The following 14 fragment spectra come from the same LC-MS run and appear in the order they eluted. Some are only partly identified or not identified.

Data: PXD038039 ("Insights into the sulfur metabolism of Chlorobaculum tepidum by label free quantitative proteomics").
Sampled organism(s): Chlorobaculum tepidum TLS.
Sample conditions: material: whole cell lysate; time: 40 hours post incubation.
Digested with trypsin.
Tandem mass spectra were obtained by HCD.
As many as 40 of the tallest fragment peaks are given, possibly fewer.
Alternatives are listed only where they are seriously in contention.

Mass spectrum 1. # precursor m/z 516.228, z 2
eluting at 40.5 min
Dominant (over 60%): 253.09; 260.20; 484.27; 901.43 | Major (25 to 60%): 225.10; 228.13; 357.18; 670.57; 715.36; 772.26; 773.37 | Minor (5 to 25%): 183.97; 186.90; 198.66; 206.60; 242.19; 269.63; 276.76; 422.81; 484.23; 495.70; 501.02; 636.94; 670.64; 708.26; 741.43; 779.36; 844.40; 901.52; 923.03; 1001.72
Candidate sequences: none found
Measured neutral mass: 1030.441 Da

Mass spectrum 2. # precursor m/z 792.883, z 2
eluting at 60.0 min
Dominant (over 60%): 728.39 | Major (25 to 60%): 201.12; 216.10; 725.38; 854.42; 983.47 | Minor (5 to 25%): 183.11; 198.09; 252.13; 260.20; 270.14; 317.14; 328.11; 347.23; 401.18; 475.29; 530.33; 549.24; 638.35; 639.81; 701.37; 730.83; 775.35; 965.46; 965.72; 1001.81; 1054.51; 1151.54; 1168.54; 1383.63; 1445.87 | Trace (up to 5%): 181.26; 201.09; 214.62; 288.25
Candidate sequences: none found
Measured neutral mass: 1583.751 Da
Several fragments fit a peptide of similar m/z: VTSQNAEESYQSLK (2+), giving b2 201.12, y2 260.20, y3 347.23, y4 475.29, y5 638.35, y6 725.38, y7 854.42, y8 983.47, y9 1054.51, y10 1168.54, y12 1383.63

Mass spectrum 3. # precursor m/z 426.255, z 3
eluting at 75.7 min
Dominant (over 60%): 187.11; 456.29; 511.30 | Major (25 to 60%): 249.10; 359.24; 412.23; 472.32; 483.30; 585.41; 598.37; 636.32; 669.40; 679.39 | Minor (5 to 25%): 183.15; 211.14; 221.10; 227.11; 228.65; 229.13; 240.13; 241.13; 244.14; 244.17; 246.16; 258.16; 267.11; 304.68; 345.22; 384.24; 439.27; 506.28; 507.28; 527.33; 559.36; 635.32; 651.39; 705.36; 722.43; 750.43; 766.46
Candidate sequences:
1) SRPAVPAAAPLAR (prob. 90%)
Explained intensity: 66%; Measured neutral mass: 1275.743 Da
Labelled peaks:
internal-PL-CO 183.15
internal-PL 211.14
b2-NH3 227.11
y4++ 228.65
y2-NH3 229.13
internal-PAA 240.13
b2 244.14
y2 246.16
b6++ 304.68
y3 359.24
a4 384.24
b4 412.23
y4-NH3 439.27
y4 456.29
a5 483.30
b5 511.30
y5 527.33
y6 598.37
a7 651.39
y7 669.40
b7 679.39
a8 722.43
b8 750.43
y8 766.46

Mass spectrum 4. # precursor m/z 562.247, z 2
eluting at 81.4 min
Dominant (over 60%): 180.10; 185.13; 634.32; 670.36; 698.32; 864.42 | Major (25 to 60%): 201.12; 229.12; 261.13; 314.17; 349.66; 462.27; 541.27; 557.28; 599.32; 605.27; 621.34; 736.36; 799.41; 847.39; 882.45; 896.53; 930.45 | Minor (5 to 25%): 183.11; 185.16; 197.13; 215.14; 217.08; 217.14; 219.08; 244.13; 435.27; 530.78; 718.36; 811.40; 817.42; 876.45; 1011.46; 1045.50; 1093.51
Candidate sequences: unknown
Measured neutral mass: 1122.479 Da
Several fragments fit a peptide of similar m/z: IDM(ox)SEYMEAHTVSR (3+), giving b2 229.12, y4 462.27, y5 599.32, y6 670.36, y7 799.41, y8 930.45, y9 1093.51

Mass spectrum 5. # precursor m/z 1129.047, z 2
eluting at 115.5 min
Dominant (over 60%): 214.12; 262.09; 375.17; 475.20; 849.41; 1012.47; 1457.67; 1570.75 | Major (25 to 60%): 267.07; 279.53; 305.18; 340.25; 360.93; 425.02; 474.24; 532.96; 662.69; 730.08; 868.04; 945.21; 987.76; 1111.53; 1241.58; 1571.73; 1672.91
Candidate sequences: not identified
Measured neutral mass: 2256.079 Da

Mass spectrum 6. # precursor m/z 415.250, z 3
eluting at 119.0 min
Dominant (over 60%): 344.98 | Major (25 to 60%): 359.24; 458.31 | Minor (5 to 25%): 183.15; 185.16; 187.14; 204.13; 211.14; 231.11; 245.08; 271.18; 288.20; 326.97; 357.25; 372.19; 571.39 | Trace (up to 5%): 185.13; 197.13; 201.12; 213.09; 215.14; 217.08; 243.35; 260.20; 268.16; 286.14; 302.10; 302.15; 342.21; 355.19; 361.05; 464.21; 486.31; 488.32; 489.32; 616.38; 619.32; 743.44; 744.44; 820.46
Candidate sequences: unidentified
Measured neutral mass: 1242.728 Da

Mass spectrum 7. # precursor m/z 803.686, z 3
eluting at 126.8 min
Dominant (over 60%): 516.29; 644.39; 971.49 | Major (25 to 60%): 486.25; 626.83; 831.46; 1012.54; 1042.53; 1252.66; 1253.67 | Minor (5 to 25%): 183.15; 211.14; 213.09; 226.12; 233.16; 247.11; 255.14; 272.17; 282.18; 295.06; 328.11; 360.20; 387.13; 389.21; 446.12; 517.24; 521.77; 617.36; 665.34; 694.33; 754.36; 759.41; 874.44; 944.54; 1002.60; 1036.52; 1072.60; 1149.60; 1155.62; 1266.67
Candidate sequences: none found
Measured neutral mass: 2408.036 Da

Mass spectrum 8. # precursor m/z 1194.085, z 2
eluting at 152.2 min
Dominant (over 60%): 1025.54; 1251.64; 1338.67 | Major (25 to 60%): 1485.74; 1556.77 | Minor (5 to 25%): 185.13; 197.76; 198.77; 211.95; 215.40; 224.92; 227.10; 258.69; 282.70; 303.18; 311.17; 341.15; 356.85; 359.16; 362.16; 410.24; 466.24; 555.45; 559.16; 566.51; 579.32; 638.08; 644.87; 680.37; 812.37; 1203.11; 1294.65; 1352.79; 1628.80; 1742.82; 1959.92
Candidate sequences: unassigned
Measured neutral mass: 2386.155 Da

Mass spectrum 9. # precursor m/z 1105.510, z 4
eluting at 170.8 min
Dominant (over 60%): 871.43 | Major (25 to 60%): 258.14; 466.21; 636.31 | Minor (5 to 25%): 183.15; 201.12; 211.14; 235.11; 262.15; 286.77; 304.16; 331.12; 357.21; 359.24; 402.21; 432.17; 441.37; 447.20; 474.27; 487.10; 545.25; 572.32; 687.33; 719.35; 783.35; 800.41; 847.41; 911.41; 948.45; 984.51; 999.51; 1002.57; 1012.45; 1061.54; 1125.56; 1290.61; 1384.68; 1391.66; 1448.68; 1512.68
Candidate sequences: unknown
Measured neutral mass: 4418.011 Da
Several fragments fit a peptide of similar m/z: AAITSDQIAQAADFFSYGTNDLTQM(ox)GLGM(ox)SR (3+), giving y2 262.15, b4 357.21, y4 466.21, y6 636.31, b7 687.33, y7 783.35, b8 800.41, y8 911.41, b10 999.51, y9 1012.45, y14 1512.68

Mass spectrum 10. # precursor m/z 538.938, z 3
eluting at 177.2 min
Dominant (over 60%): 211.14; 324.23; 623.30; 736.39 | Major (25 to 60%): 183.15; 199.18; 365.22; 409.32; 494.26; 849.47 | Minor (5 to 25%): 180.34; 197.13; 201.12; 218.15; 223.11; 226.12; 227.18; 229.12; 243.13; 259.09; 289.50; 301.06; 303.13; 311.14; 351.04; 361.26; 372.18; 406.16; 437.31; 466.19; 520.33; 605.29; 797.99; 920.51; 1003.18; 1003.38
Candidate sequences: none found
Measured neutral mass: 1613.792 Da
Several fragments fit a peptide of similar m/z: YSSGAVEALIEEFAK (3+), giving y2 218.15, y3 365.22, b5 466.19, y4 494.26, y5 623.30, y6 736.39, y7 849.47, y8 920.51

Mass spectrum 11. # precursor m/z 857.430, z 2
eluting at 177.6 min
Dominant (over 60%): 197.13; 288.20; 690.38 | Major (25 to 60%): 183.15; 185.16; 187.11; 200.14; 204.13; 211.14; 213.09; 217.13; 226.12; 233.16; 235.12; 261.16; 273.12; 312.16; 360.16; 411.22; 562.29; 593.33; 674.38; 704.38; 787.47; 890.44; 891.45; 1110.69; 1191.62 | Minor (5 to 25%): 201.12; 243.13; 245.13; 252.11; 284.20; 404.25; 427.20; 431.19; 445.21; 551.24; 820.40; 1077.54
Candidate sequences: unassigned
Measured neutral mass: 1712.845 Da

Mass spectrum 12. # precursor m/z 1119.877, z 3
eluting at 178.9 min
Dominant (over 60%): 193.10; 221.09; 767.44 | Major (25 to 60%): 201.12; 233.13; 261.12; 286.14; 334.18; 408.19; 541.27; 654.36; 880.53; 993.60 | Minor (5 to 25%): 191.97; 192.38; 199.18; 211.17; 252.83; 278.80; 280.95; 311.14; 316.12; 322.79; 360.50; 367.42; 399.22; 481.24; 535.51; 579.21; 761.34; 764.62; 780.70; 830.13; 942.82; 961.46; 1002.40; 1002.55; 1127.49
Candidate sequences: unassigned
Measured neutral mass: 3356.609 Da

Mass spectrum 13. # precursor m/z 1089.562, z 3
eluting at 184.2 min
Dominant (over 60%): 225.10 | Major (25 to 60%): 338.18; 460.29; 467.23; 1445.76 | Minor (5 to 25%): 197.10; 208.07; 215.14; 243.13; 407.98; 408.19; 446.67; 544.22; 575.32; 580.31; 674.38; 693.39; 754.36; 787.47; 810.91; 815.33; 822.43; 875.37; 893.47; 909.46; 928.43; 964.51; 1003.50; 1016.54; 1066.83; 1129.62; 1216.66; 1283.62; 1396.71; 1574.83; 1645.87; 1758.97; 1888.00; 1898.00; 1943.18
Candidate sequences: no reliable match
Measured neutral mass: 3265.664 Da

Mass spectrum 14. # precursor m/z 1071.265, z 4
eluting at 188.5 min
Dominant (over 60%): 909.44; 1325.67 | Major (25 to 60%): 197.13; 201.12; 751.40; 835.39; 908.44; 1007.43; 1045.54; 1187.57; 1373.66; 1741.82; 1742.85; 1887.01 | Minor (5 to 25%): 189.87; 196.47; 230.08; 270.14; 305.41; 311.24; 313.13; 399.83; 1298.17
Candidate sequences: unidentified
Measured neutral mass: 4281.031 Da